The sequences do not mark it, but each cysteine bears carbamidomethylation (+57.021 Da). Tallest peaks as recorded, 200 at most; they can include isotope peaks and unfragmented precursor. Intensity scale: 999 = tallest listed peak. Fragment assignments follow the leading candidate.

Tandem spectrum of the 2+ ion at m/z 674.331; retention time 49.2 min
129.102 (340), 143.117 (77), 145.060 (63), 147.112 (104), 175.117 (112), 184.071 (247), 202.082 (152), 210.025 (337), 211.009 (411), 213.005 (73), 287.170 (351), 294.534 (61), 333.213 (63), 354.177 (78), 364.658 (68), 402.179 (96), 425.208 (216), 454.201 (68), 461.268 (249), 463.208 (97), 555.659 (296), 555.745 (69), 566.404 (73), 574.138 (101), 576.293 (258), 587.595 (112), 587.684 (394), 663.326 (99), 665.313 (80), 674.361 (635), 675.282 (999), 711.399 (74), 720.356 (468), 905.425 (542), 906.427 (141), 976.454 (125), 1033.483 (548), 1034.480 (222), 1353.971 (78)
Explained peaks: 147.112 y1, 333.213 y3, 461.268 y5, 576.293 y6, 663.326 y7, 720.356 y8, 905.425 y10, 976.454 y11, 1033.483 y12, 145.060 b2, 202.082 b3, 129.102 y1-H2O, 184.071 b3-H2O, 354.177 b5-H2O, 425.208 b6-H2O, 665.313 p-H2O^2, 906.427 y10 M+1, 1034.480 y12 M+1
ID: GSGLGAGQGSN(+0.98)GASVK 0.99
Chemical formula: C53H90N18O23
Matched intensity: 47%
From protein: Protein KPLCE (KPLCE, Q5T750)
Observed mass: 1346.647 Da
Order not shown by the fragments: G1-S2, G7-Q8, G12-A13, S14-V15

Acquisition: Species: Homo sapiens. The sample: strain: primary erythroid progenitor (CFU-E) cells; material: whole cell lysate; clinical group: healthy donor; treatment: unstimulated, growth factor deprived; method: label-free LC-MS/MS, Q Exactive. Proteins were cut into peptides with trypsin. Ion dissociation was performed by HCD.